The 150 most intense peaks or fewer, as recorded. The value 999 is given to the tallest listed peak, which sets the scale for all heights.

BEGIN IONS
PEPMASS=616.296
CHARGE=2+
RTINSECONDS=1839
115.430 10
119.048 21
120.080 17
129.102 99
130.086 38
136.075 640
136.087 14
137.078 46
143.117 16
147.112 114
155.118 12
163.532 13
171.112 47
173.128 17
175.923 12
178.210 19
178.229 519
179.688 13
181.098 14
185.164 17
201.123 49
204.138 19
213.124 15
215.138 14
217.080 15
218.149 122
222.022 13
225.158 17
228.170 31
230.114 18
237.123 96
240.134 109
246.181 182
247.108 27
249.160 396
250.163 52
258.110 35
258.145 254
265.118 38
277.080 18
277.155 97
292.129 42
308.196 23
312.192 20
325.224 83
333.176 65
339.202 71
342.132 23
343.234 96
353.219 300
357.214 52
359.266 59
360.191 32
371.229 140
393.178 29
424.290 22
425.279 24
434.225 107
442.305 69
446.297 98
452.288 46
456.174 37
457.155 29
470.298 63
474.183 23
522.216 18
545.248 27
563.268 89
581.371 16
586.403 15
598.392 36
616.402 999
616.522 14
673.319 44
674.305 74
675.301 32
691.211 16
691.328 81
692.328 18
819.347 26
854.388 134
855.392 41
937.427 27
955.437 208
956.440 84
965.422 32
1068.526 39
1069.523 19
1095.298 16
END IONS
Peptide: YLTYQETDAK
Est. probability: 99%
Theoretical neutral mass: 1230.5768 Da | Intensity explained: 44%
Peak identities:
ion	m/z
y1	147.112
y2	218.149
y3	333.176
y4	434.225
y5	563.268
y6	691.328
y7	854.388
y8	955.437
y9	1068.526
b2	277.155
y1-H2O	129.102
y1-NH3	130.086
y2-NH3	201.123
y6-H2O	673.319
y6-NH3	674.305
y8-H2O	937.427
b3-H2O	360.191
a2	249.160
int. LT	215.138
int. TD	217.080
int. QE-CO	230.114
int. TY-CO	237.123
int. TY-H2O	247.108
int. QE	258.110
int. TY	265.118
int. YQ	292.129
int. TYQ	393.178
int. QETD	474.183
int. TYQE	522.216
immonium Y	136.075
immonium Y M+1	137.078
a2 M+1	250.163
y6 M+1	692.328
y7 M+1	855.392
y8 M+1	956.440
y9 M+1	1069.523

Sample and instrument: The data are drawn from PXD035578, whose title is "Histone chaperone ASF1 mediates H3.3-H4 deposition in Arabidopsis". Taxon: Arabidopsis thaliana. The digest was prepared with trypsin. Fragmentation by HCD.